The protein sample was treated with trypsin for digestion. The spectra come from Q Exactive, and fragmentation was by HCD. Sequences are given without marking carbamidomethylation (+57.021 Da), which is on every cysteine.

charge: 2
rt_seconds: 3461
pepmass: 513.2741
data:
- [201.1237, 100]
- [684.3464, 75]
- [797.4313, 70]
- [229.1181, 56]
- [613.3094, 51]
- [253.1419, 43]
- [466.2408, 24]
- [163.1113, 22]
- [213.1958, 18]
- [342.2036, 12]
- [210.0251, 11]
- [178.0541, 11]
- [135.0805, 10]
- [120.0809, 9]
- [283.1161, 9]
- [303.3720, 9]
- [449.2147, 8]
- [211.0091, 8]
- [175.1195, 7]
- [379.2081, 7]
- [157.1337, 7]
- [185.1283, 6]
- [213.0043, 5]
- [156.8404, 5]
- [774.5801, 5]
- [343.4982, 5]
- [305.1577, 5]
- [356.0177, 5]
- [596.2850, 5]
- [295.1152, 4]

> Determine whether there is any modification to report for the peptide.
No.

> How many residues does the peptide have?
9 residues.

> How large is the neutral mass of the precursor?
From (m/z − 1.00728) × 2 we get 1024.534 Da.

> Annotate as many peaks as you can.
175.1195	y1
379.2081	y3
466.2408	y4
613.3094	y5
684.3464	y6
797.4313	y7
229.1181	b2
342.2036	b3
305.1577	y2-NH3
449.2147	y4-NH3
596.2850	y5-NH3
201.1237	a2
157.1337	internal-LA-CO
185.1283	internal-LA
120.0809	imm(F)

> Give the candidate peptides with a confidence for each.
1) DILAFSGFR (confidence 99%)

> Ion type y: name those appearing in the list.
y1, y3, y4, y5, y6 and y7.

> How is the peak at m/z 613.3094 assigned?
The ion y5 gives the peak at m/z 613.3094; it corresponds to the last 5 residues (FSGFR), charge 1+.

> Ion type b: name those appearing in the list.
b2 and b3.